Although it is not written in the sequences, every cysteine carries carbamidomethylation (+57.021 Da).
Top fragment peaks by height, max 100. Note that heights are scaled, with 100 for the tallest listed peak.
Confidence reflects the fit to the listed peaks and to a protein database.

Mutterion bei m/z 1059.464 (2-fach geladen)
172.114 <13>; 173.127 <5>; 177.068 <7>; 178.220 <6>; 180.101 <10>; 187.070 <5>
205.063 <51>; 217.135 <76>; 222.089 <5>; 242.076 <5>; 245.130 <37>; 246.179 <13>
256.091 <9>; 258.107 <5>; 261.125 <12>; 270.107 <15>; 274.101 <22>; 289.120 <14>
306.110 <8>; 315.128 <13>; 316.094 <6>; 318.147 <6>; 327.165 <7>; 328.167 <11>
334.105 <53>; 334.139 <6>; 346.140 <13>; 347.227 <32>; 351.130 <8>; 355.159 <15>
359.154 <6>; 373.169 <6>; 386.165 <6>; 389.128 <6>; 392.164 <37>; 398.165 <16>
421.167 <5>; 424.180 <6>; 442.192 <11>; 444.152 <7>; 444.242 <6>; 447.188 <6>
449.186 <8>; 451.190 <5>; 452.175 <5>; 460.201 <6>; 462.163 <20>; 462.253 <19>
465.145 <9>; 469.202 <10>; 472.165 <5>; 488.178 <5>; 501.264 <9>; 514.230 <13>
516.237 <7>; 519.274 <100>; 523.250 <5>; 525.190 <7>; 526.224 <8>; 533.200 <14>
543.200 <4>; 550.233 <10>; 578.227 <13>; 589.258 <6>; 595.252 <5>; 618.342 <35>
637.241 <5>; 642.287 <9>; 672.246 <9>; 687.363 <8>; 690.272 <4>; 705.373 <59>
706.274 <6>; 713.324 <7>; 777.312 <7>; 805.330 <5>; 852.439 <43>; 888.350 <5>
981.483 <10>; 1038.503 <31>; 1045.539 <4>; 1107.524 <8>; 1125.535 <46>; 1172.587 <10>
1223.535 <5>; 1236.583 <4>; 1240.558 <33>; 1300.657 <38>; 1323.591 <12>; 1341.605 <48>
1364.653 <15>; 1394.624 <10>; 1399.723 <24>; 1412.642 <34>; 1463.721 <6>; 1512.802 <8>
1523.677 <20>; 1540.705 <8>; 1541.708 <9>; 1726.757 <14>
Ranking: {"MIM[+15.9949]GEQATDSGEFSVGDTVK": "low, 55%", "M[+15.9949]IMGEQATDSGEFSVGDTVK": "low, 45%"}
The fragments leave the site open.
Organism: Flavobacterium johnsoniae
Observed mass: 2116.913 Da
Peak labels (top candidate): internal M[+15.9949]G-CO at 177.068, internal GE at 187.070, internal M[+15.9949]G at 205.063, a2 at 217.135, b2 at 245.130, y2 at 246.179, internal SGE-H2O at 256.091, internal EQ at 258.107, internal IM[+15.9949] at 261.125, internal SGE at 274.101, internal GEQ at 315.128, internal M[+15.9949]GE-H2O at 316.094, internal IM[+15.9949]G at 318.147, b3-CH4SO at 328.167, internal M[+15.9949]GE at 334.105, internal GEF at 334.139, y3 at 347.227, internal SVGD at 359.154, internal VGDT at 373.169, internal GEQA at 386.165, internal DSGE at 389.128, b3 at 392.164, internal SGEF at 421.167, y4-H2O at 444.242, internal IM[+15.9949]GE at 447.188, b4 at 449.186, internal M[+15.9949]GEQ at 462.163, y4 at 462.253, y5-H2O at 501.264, b5-CH4SO at 514.230, y5 at 519.274, a5 at 550.233, b5 at 578.227, y6 at 618.342, b6-CH4SO at 642.287, y7-H2O at 687.363, y7 at 705.373, b7-CH4SO at 713.324, y8 at 852.439, y9 at 981.483, y10 at 1038.503, y11-H2O at 1107.524, y11 at 1125.535, y12-NH3 at 1223.535, y12 at 1240.558, y13-H2O at 1323.591, y13 at 1341.605, y14-H2O at 1394.624, y14 at 1412.642, y15-NH3 at 1523.677, y15 at 1540.705, y15 M+1 at 1541.708, y17 at 1726.757

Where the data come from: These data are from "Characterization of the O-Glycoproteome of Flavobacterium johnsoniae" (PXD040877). organism=Flavobacterium johnsoniae UW101. Sample conditions: strain: UW101; material: soluble fraction; extract: SDS-PAGE gel bands, trypsin digest. The protease here was trypsin. Mass spectrometer used: Orbitrap Fusion Lumos.